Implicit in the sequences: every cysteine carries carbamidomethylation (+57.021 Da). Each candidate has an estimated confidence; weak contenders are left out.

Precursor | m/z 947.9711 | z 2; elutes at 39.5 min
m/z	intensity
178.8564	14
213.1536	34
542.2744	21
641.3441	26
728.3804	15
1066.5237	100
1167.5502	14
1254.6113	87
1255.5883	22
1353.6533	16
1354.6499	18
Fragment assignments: 542.2744 is b5, 641.3441 is b6, 728.3804 is b7, 1066.5237 is y10, 1167.5502 is y11, 1254.6113 is y12, 1353.6533 is y13, 1354.6499 is y13 13C
Best match: LAYGHVSTPGDYSATVTR 0.60; alternatively another sequence or form 0.40

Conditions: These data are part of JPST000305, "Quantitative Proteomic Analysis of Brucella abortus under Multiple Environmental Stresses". The biological material was derived from Brucella abortus. Conditions of this sample: strain: 104-M; material: cells. The digesting enzyme was trypsin. For these measurements the instrument was Q Exactive.